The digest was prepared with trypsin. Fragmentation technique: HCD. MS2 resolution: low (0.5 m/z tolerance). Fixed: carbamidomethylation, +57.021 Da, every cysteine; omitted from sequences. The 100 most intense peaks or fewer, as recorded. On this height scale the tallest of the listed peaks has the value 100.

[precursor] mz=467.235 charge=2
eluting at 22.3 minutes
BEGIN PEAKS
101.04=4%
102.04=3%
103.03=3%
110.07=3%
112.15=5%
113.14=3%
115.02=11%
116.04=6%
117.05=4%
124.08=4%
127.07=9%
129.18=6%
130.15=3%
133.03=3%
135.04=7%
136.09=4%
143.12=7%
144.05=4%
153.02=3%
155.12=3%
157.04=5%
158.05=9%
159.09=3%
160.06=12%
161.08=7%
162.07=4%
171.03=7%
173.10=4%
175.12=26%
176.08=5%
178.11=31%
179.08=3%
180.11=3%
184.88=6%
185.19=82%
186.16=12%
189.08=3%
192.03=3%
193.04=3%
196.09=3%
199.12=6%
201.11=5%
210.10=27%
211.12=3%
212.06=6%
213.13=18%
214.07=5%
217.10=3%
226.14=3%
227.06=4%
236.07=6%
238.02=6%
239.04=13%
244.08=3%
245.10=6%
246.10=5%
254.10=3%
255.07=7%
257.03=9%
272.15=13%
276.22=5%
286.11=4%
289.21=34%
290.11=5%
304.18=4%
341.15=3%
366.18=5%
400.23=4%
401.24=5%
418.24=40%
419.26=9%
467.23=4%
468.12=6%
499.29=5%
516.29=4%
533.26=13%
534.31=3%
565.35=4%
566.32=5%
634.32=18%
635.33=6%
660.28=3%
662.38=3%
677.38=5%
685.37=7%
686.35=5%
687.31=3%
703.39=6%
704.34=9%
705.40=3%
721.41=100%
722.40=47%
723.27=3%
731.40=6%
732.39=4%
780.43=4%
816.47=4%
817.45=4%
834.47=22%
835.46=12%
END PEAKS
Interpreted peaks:
y1 +R	175.12
y2 +N	289.21
y3 +E	418.24
y4 +D	533.26
y5 +T	634.32
y6 +S	721.41
y7 +L	834.47
b2 +VL	213.13
y1-NH3	158.05
y3-H2O	400.23
y6-NH3	704.34
a2	185.19
a3 or y2-NH3	272.15
y3 M+1	419.26
y4 M+1	534.31
y5 M+1	635.33
y6-NH3 M+1	705.40
y6 M+1	722.40
y7 M+1	835.46
Plausible peptides:
* VLSTDENR	very strong, 99%
Share of listed intensity explained: 51%
Cleavages seen: 7 of 7